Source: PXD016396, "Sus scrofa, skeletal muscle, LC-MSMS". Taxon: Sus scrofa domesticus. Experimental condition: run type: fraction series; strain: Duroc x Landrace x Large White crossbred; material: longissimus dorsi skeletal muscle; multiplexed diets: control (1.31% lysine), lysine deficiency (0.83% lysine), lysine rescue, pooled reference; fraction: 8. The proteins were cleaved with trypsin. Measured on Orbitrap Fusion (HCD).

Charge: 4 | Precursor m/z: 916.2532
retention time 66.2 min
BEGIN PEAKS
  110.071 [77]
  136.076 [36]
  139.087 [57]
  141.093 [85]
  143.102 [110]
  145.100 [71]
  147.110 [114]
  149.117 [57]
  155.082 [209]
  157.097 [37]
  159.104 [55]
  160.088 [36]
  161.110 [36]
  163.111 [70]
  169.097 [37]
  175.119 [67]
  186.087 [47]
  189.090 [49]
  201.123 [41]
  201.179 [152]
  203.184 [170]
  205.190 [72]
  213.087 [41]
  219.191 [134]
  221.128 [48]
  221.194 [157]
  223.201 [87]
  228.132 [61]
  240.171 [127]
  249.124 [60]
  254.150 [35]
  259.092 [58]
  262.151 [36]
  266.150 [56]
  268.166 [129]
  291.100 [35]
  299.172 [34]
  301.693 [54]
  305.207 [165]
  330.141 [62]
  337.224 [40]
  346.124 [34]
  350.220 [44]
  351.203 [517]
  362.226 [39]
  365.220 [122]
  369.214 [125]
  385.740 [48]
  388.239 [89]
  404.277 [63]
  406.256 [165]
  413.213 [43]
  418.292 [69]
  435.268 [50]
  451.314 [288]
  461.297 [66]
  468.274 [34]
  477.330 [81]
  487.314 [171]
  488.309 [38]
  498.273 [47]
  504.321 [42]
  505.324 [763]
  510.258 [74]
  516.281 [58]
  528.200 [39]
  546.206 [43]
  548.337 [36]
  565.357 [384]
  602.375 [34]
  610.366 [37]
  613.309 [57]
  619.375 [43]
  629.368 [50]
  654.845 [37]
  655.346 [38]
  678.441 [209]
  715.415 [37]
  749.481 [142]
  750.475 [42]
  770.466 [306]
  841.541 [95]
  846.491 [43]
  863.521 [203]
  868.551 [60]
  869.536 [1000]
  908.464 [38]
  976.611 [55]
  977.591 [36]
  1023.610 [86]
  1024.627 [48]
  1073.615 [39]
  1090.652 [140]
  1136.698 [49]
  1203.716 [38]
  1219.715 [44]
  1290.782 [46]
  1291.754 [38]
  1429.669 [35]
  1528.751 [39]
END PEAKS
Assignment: [iTRAQ8plex]-TVPPAVPGITFLSGGQSEEEASINLNAINK[iTRAQ8plex]
Conf.: 0.99
Formula: C148[13C]14H265N41[15N]2O52
Matched intensity: 56%
Backbone bonds with an ion: 16 of 29
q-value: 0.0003
Precursor neutral mass: 3660.984 Da
Residues whose order the peaks leave open: P4-A5, P7-G8, T10-A21
Identified fragments:
  155.08 internal PG
  169.10 internal PA
  186.09 internal GQ
  201.12 internal LS
  221.13 internal TF-CO
  228.13 internal IN
  249.12 internal TF
  254.15 internal VPG
  259.09 internal EE
  266.15 internal PPA
  268.17 internal PAV
  299.17 internal LNA
  330.14 internal SGGQ
  346.12 internal SEE
  369.21 internal PGIT
  406.26 b1
  413.21 internal NLNA
  451.31 y1
  477.33 a2
  487.31 b2-H2O
  505.32 b2
  516.28 internal PGITF
  548.34 y2-NH3
  565.36 y2
  602.38 b3
  678.44 y3
  749.48 y4
  770.47 b5
  841.54 a6
  846.49 y5-NH3
  863.52 y5
  869.54 b6
  976.61 y6
  1023.61 b8
  1073.62 y7-NH3
  1090.65 y7
  1136.70 b9
  1203.72 y8
  1219.72 b10-H2O
  1290.78 y9